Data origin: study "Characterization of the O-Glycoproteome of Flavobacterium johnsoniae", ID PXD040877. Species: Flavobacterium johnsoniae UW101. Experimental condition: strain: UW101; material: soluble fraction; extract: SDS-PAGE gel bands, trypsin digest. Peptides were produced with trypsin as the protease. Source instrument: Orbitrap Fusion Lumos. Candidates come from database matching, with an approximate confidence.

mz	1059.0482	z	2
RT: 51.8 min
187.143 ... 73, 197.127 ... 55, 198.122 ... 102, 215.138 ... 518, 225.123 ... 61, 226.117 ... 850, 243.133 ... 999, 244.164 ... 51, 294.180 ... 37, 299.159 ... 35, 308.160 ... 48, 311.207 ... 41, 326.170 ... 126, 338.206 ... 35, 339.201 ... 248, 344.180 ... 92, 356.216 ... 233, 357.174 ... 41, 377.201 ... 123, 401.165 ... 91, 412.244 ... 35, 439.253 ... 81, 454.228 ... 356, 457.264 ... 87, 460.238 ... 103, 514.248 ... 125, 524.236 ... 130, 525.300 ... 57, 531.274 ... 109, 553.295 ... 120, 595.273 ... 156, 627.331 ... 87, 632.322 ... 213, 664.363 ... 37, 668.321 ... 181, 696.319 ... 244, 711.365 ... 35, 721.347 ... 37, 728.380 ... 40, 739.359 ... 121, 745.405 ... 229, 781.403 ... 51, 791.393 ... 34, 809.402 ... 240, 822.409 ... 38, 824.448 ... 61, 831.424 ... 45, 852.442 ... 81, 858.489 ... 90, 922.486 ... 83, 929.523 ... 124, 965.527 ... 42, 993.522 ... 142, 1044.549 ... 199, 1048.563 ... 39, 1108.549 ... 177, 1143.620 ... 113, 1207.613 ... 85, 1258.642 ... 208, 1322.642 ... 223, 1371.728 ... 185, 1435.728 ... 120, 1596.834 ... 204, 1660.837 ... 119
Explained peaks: 198.12 PQ-28 internal | 215.14 a2 | 225.12 b2-18 | 226.12 PQ internal | 243.13 b2 | 326.17 ELT-18 internal | 338.21 b3-18 | 339.20 PQI internal | 344.18 ELT internal | 356.22 b3 | 357.17 QID internal | 377.20 y3 | 401.17 DVDA internal | 439.25 b4-18 | 454.23 PQID internal | 457.26 b4 | 460.24 y4-64 | 524.24 y4 | 531.27 y5-64 | 553.30 PQIDV internal | 595.27 y5 | 632.32 y6-64 | 664.36 b6-18 | 668.32 PQIDVD internal | 696.32 y6 | 745.41 y7-64 | 791.39 y7-18 | 809.40 y7 | 822.41 y15-17(2+) | 858.49 y8-64 | 922.49 y8 | 929.52 y9-64 | 993.52 y9 | 1044.55 y10-64 | 1108.55 y10 | 1143.62 y11-64 | 1207.61 y11 | 1258.64 y12-64 | 1322.64 y12 | 1371.73 y13-64 | 1435.73 y13 | 1596.83 y15-64 | 1660.84 y15
Likeliest peptide: IELTPQIDVDAILTAM[Oxidation]TEK (prob. 99%)
Modifications: oxidation on M16
Precursor mass error: -7.3 ppm
Explained intensity: 87%
Protein match: Phosphomannomutase (Fjoh_4504, A5FBA9)
Observed mass: 2116.082 Da